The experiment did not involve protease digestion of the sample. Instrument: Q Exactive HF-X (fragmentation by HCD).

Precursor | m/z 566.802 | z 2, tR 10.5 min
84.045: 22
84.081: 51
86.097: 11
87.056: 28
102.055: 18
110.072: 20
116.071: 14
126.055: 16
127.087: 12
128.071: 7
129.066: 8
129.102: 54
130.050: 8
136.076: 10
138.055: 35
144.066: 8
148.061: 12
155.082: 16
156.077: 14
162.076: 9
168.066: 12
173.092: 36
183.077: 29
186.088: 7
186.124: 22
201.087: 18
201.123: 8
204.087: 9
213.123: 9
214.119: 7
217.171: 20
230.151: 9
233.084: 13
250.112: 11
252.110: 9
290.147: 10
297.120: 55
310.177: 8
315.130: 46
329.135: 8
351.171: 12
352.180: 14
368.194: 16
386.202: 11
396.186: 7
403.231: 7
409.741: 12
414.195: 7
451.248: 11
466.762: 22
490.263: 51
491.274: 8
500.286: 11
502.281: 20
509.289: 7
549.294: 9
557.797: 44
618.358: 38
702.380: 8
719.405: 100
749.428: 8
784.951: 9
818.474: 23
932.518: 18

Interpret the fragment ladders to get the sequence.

The precursor's neutral mass is 1131.589 Da, given m/z 566.802 and charge 2+.

Reading the y ions from the C-terminus, with water plus a proton (19.018) as the start:
y2 290.147: +271.129 = a gap (could be D + R, in either order)
y3 403.231: +113.084 = L/I
y4 490.263: +87.032 = S
y5 618.358: +128.095 = K
y6 719.405: +101.047 = T
y7 818.474: +99.069 = V
y8 932.518: +114.044 = N
Subtracting the last y ion from MH+: 200.08 = a gap (could be A + E, or C + P, in either order)

The b ladder begins at 1.007 (a proton) and is read from the N-terminus:
b2 201.087: +200.080 = a gap (could be A + E, or C + P, in either order)
b3 315.130: +114.043 = N
b4 414.195: +99.065 = V

Together the steps give [200.080]NVTKSL[271.129], with each open stretch written as its mass. Read L as L or I.

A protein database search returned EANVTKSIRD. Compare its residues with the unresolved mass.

- EA: calculated 200.080, observed 200.080
- RD: calculated 271.128, observed 271.129
The whole peptide comes to 1131.588 Da, against 1131.589 measured.

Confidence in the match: firm, 99%
Matched peaks: 290.147 = y2 | 403.231 = y3 | 490.263 = y4 | 618.358 = y5 | 719.405 = y6 | 818.474 = y7 | 409.741 = y7(2+) | 932.518 = y8 | 466.762 = y8(2+) | 502.281 = y9(2+) | 201.087 = b2 | 315.130 = b3 | 414.195 = b4 | 500.286 = b9(2+) | 386.202 = y3-17 | 702.380 = y6-17 | 183.077 = b2-18 | 297.120 = b3-18 | 396.186 = b4-18 | 491.274 = b9-18(2+) | 102.055 = a1 | 173.092 = a2 | 557.797 = parent-18(2+) | 186.088 = int(AN) | 186.124 = int(NV-28) | 201.123 = int(VT) | 214.119 = int(NV) | 230.151 = int(TK) | 84.045 = E-18 immonium | 84.081 = K-17 immonium | 86.097 = L/I immonium | 87.056 = N immonium